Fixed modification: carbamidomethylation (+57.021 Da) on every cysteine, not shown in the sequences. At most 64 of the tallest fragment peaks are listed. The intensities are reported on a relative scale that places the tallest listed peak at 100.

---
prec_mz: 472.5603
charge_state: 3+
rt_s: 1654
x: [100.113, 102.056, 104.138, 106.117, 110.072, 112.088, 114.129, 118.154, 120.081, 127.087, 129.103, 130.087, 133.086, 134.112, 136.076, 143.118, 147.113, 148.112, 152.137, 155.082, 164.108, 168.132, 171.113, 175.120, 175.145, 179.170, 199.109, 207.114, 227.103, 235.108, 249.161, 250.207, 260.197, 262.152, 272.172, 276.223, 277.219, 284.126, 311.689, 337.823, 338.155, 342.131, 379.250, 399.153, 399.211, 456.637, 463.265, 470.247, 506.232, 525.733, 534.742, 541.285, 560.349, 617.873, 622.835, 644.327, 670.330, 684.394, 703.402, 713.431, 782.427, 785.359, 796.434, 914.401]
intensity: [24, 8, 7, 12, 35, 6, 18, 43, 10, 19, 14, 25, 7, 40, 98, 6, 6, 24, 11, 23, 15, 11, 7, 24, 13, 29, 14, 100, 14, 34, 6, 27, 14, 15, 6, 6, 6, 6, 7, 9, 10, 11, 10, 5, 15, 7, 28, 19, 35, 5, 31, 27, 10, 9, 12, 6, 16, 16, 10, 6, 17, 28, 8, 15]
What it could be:
- AYLGPEDEAAHSR - 0.99
Monoisotopic mass: 1414.6477 Da
Mass error: +8.0 ppm
Share of listed intensity explained: 53%
Backbone bonds with an ion: 11 of 12
Taxon: Homo sapiens
Order not fixed by the main ion series: A1-Y2
Matched peaks:
102.056	imm. E
110.072	imm. H
112.088	imm. R-NH3
127.087	internal GP-CO
136.076	imm. Y
143.118	internal LG-CO
155.082	internal GP
171.113	internal LG
175.120	y1
199.109	internal PE-CO
207.114	a2
227.103	internal PE
235.108	b2
262.152	y2
284.126	internal GPE
342.131	internal PED
399.153	internal GPED
399.211	y3
470.247	y4
506.232	y9^2
525.733	y10-H2O^2
534.742	y10^2
541.285	y5
670.330	y6
785.359	y7
914.401	y8

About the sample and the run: Organism(s): Homo sapiens. The fragmentation method was HCD.